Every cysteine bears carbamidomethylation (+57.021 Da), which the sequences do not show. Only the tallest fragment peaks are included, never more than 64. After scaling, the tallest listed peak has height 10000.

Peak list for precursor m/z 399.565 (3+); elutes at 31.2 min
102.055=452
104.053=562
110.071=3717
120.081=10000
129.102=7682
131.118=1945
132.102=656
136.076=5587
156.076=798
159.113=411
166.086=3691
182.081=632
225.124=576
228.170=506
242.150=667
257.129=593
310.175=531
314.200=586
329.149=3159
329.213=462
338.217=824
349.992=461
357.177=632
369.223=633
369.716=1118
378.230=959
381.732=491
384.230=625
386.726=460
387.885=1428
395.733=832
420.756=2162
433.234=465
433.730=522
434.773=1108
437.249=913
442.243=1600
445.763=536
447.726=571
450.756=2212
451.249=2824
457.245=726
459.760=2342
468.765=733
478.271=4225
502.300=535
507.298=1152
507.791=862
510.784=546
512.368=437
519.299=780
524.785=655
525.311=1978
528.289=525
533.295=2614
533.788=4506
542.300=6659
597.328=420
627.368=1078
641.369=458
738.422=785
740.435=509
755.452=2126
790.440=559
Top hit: LQDRKVKYF
P(correct): 99%
Mods: none
Elemental formula: C56H89N15O14
Monoisotopic mass: 1195.6713 Da
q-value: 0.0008
Source protein: Thioredoxin reductase 2, mitochondrial (TXNRD2, Q9NNW7)
Residues: 147-155
Observed mass: 1195.673 Da
Order taken from the database: R4-K5
Fragment assignments:
- immonium F, 120.08
- immonium Y, 136.08
- y1, 166.09
- b2-NH3, 225.12
- int. KV, 228.17
- b2, 242.15
- y2, 329.15
- b3, 357.18
- y6²⁺, 420.76
- b7²⁺, 434.77
- y3, 457.25
- y7²⁺, 478.27
- b8-H2O²⁺, 507.30
- b8-NH3²⁺, 507.79
- int. RKVK, 512.37
- int. QDRK, 528.29
- y8-H2O²⁺, 533.30
- y8-NH3²⁺, 533.79
- y8²⁺, 542.30
- b5, 641.37
- b6, 740.44

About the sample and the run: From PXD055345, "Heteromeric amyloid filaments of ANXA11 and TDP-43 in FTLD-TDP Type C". Sample species: Homo sapiens. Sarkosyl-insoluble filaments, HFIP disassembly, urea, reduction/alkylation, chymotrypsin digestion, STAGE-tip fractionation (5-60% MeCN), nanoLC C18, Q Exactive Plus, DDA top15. The sample: material: prefrontal cortex, sarkosyl-insoluble filament extract; clinical group: FTLD-TDP type C; extract: sarkosyl-insoluble, chymotrypsin digest; fraction: 4. The protease used was chymotrypsin. These are HCD spectra acquired on Q Exactive Plus.